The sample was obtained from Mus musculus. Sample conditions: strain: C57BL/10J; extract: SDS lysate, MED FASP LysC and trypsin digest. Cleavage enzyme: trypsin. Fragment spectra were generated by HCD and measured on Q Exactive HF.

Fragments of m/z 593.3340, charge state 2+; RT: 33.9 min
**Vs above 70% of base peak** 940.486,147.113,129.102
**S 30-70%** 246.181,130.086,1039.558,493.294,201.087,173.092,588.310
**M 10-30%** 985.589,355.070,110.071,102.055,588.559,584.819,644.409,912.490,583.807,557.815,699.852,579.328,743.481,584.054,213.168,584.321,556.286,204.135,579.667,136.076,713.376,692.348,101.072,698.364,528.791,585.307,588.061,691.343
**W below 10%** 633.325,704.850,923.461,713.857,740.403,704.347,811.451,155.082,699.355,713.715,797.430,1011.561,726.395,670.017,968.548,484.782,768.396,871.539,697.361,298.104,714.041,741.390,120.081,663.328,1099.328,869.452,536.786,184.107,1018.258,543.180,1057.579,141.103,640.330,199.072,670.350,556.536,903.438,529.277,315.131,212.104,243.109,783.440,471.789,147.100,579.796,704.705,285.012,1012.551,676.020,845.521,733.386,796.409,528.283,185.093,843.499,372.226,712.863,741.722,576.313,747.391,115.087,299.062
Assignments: 940.486 (b8), 147.113 (y1), 129.102 (y1-H2O), 246.181 (y2), 130.086 (y1-NH3), 1039.558 (b9), 493.294 (y8(2+)), 201.087 (b2), 173.092 (a2), 985.589 (y8), 102.055 (Imm-E), 584.819 (prec-NH3(2+)), 644.409 (y5), 912.490 (a8), 557.815 (y9(2+)), 743.481 (y6), 584.321 (prec-H2O(2+)), 101.072 (Imm-Q), 698.364 (b6), 923.461 (b8-NH3), 811.451 (b7), 1011.561 (a9), 968.548 (y8-NH3), 484.782 (y8-NH3(2+)), 871.539 (y7), 298.104 (b3-NH3), 315.131 (b3), 243.109 (int(NQ))
Peptide: AENQVRLEVK
How sure: 0.99
PTMs: none; Calculated mass: 1184.6513 Da; Error: +1.8 ppm; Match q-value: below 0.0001; From protein: Neurofascin (Nfasc, Q810U3); Position in protein: 510-519; Protein's organism: Mus musculus; Stretches of unproven order: none